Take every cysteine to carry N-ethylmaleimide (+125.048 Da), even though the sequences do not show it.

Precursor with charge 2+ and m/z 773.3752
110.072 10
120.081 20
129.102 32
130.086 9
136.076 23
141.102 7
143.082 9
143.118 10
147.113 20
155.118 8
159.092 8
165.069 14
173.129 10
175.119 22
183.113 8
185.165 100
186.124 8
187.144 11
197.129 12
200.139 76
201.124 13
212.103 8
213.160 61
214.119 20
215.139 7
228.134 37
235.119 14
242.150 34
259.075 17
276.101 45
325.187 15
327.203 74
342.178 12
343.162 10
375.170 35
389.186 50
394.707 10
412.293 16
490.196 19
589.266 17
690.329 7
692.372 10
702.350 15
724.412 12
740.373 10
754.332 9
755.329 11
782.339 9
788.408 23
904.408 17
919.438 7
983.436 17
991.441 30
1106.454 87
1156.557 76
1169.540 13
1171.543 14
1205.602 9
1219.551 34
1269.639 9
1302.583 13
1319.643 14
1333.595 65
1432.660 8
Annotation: 129.102 (y1-H2O+); 130.086 (y1-NH3+); 147.113 (y1+); 185.165 (a2+); 186.124 (int(VN-CO)); 200.139 (int(NI-CO)); 213.160 (b2+); 214.119 (int(VN)); 228.134 (int(NI)); 327.203 (b3+); 343.162 (int(NID)); 375.170 (y2+); 490.196 (y3+); 589.266 (y4+); 702.350 (y5+); 904.408 (y7+); 991.441 (y8+); 1219.551 (y10+); 1333.595 (y11+); 1432.660 (y12+)
Peptide call: IVNIDSSDIVDCK
Confidence: firm
Other possibilities: none
Formula: C65H108N16O25S | Taxon: Drosophila melanogaster | Stretches of unproven order: I4-D5, S7-D8

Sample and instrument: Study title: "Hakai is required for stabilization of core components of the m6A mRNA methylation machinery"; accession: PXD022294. The sample comes from Drosophila melanogaster. Conditions of this sample: strain: S2R+; material: cells; genotype: control knockdown (lacZ dsRNA). The proteins underwent trypsin digestion. Note that the data were acquired on Q Exactive Plus with HCD fragmentation.